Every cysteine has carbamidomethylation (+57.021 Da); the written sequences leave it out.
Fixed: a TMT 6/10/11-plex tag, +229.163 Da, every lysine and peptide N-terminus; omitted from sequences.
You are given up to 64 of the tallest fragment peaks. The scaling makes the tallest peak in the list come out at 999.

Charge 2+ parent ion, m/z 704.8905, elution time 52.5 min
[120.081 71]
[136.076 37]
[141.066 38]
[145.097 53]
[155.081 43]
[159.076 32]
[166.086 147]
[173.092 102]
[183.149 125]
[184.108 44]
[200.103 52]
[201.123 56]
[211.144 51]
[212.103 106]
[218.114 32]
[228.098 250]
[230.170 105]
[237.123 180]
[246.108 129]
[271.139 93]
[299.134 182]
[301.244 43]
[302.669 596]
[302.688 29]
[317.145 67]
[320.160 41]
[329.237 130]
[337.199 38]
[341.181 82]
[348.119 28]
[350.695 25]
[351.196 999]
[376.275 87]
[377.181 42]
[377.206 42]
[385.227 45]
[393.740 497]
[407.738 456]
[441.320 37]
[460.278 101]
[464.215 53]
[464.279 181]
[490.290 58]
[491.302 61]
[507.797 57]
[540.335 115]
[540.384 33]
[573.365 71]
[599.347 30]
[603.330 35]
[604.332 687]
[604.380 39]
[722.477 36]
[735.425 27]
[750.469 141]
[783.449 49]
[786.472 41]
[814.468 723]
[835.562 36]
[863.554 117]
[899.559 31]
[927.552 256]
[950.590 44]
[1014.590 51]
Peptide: M(+15.99)INPLISGTAF (almost certain)
Chemical formula: C61[13C]4H106N13[15N]O18S
Monoisotopic mass: 1407.7635 Da
Mass error: +2.1 ppm
Share of listed intensity explained: 41%
Bonds covered: 8 of 10
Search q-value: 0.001
Source protein: Phosphoenolpyruvate synthase (DQK91_06945, A0A6P1ZK04)
Taxon: Oceanidesulfovibrio marinus
Order not shown by the fragments: P4-L5, G8-T9
Peaks accounted for: 166.09 = y1, 237.12 = y2, 377.21 = b1, 490.29 = b2, 604.33 = b3, 814.47 = b5, 927.55 = b6, 1014.59 = b7, 320.16 = y3-H2O, 377.18 = y4-H2O, 464.22 = y5-H2O, 540.34 = b3-CH4SO, 750.47 = b5-CH4SO, 863.55 = b6-CH4SO, 950.59 = b7-CH4SO, 786.47 = a5, 899.56 = a6, 228.10 = internal SGT-H2O, 246.11 = internal SGT, 317.15 = internal SGTA, 120.08 = immonium F, 230.17 = intact tag

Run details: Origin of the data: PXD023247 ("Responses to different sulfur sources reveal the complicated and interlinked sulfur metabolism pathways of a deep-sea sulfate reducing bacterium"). Material from Oceanidesulfovibrio marinus was analysed. Sample conditions: run type: fraction series; strain: CS1; material: cells. Proteins were subjected to digestion with trypsin. Spectra were acquired by HCD fragmentation; the instrument was Q Exactive Plus.